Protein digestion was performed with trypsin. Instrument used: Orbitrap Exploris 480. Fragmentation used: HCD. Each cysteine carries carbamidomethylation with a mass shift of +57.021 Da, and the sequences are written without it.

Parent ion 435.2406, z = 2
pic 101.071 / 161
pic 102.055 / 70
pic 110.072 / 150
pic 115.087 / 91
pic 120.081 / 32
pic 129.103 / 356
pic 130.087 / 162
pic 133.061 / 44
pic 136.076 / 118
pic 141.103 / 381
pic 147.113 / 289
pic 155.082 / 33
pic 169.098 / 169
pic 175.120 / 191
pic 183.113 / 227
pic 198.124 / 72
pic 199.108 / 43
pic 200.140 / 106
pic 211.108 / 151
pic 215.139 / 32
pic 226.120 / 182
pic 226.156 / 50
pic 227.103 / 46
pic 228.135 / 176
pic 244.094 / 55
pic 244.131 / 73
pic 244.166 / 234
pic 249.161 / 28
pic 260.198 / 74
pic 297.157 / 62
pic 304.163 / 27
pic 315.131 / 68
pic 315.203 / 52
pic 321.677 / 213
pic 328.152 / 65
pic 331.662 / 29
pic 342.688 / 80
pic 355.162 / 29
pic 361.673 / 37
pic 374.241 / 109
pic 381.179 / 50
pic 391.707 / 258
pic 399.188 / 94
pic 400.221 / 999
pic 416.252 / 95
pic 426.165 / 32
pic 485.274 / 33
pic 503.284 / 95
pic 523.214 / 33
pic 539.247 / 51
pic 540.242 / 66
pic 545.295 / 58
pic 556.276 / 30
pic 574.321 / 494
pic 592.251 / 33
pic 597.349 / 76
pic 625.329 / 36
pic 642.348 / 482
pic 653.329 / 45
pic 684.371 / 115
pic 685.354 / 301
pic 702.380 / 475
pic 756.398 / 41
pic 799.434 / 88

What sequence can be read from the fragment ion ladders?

Precursor: m/z 435.2406; charge: 2+; neutral mass: 868.467 Da.

y series, reading in from the C-terminus, initial value water plus a proton (19.018):
y1 147.113: +128.095 = K
y2 244.166: +97.053 = P
y3 315.203: +71.037 = A
y4 416.252: +101.049 = T
y5 545.295: +129.043 = E
y6 642.348: +97.053 = P
y7 756.398: +114.050 = N
Remainder from the last y ion to MH+: 113.08 = L/I

The sequence assigned to this spectrum is LNPETAPK, and its computed mass is 868.465 Da. Note that the steps do not separate L from I.

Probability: 0.99
Annotated peaks: 147.113 [y1], 244.166 [y2], 315.203 [y3], 416.252 [y4], 545.295 [y5], 642.348 [y6], 321.677 [y6 2+], 756.398 [y7], 228.135 [b2], 129.103 [y1-H2O], 130.087 [y1-NH3], 226.156 [y2-H2O], 211.108 [b2-NH3], 200.140 [a2], 328.152 [PET internal], 399.188 [PETA internal], 102.055 [imm E]